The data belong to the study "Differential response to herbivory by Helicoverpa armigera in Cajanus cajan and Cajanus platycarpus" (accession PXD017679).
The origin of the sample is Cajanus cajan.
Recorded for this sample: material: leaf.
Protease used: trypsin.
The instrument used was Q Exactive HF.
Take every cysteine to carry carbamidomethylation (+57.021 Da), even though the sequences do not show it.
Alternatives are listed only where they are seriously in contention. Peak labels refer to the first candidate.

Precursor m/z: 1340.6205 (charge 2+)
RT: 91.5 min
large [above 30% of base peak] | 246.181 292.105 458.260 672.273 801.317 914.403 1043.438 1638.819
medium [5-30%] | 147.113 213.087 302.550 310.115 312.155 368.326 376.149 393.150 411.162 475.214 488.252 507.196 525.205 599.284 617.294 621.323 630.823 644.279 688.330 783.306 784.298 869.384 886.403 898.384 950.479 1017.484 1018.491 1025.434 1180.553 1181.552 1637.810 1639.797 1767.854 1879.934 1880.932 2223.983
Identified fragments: 147.113 y1, 213.087 internal PD, 246.181 y2, 292.105 b3-H2O, 310.115 b3, 312.155 internal PDV, 376.149 internal YPD, 393.150 b4-H2O, 411.162 b4, 458.260 y4, 488.252 internal PSFGV, 507.196 b5-H2O, 525.205 b5, 617.294 internal PSFGVE, 621.323 y5, 644.279 a6, 672.273 b6, 783.306 b7-H2O, 801.317 b7, 886.403 a8, 914.403 b8, 950.479 y8, 1025.434 b9-H2O, 1043.438 b9, 1637.810 y15, 1879.934 y17, 1880.932 y17 iso1
Interpretation: GDHTNFEIEPSFGVEASELYPDVK
Match probability: 99%
Modified residues: none
Precursor mass error: -2.8 ppm
Intensity explained: 77%
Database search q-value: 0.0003
Taxon: Cajanus cajan
Neutral mass: 2679.226 Da
Order not shown by the fragments: G1-H3, P10-A16, S17-L19, P21-D22